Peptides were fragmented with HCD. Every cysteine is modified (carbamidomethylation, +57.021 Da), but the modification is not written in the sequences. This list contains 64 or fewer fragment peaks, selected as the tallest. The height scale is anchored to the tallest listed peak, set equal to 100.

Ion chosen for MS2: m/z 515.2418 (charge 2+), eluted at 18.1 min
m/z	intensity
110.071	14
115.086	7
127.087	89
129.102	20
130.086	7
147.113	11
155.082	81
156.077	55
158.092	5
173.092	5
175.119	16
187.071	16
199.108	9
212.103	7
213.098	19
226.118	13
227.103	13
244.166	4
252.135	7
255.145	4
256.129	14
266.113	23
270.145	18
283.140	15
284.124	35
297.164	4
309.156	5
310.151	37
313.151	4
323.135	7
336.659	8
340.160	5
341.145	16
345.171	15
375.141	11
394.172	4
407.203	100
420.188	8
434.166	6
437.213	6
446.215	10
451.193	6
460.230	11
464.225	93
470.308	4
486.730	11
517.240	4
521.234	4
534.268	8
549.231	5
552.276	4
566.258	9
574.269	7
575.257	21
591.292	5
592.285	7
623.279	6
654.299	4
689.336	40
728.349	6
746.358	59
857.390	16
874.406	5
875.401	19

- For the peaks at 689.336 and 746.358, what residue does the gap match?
  The peaks are 57.022 apart, matching glycine (G) with residue mass 57.021.

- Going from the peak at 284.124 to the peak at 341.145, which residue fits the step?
  A difference of 57.021 is observed; it matches glycine (G), residue mass 57.021.

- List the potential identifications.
  GPEGPQGPPGH (almost certain)

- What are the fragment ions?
  110.071 imm. H
127.087 a2
155.082 b2
156.077 y1
187.071 int(EG)
199.108 int(PE-CO)
213.098 y2
226.118 int(PQ)
227.103 int(PE)
252.135 int(GPP)
256.129 a3
266.113 b3-H2O
283.140 int(GPQ)
284.124 b3
309.156 int(GPPG)
310.151 y3
313.151 a4
323.135 b4-H2O
336.659 y7-NH3^2
340.160 int(GPQG)
341.145 b4
345.171 y7^2
407.203 y4
420.188 b5-H2O
464.225 y5
486.730 y10^2
534.268 int(PQGPPG)
549.231 b6-NH3
566.258 b6
575.257 y6-NH3
592.285 y6
623.279 b7
689.336 y7
746.358 y8
874.406 b10
875.401 y9

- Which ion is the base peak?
  The peak at m/z 407.203 is assigned to y4, which represents the last 4 residues (PPGH), charge 1+.